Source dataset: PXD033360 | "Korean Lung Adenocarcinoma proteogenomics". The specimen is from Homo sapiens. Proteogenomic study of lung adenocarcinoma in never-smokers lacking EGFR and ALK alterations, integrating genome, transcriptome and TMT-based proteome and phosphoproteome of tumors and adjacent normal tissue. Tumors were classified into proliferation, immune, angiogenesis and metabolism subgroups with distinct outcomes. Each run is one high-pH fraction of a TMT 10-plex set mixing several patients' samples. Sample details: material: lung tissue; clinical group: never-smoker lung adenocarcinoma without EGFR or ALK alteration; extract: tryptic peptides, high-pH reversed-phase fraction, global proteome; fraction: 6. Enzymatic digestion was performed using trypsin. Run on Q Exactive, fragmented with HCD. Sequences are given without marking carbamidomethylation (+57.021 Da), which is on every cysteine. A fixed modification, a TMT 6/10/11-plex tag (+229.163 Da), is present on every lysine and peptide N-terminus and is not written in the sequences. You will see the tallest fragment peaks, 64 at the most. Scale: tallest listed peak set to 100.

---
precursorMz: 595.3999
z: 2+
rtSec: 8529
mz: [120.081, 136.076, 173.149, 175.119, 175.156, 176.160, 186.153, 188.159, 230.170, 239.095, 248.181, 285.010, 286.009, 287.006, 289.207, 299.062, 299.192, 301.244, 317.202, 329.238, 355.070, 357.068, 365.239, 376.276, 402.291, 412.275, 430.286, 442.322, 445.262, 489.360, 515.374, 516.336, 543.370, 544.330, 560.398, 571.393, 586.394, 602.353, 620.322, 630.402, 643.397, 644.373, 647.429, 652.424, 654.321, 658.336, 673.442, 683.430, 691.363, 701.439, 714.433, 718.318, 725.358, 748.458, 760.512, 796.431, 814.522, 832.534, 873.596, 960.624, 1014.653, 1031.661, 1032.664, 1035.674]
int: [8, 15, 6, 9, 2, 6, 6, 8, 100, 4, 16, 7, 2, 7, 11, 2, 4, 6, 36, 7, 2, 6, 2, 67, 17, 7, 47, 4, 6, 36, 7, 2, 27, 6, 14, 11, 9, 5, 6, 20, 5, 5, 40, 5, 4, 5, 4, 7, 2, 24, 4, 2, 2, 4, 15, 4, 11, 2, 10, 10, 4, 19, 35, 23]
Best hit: SLISALK 0.50 or SLISAIK 0.50
Measured neutral mass: 1188.785 Da
Identified fragments (first sequence):
230.170,tag ion
289.207,a1
317.202,b1
376.276,y1
402.291,a2
412.275,b2-H2O
430.286,b2
489.360,y2
515.374,a3
543.370,b3
560.398,y3
586.394,prec-H2O++
630.402,b4
647.429,y4
673.442,a5
683.430,b5-H2O
701.439,b5
760.512,y5
814.522,b6
873.596,y6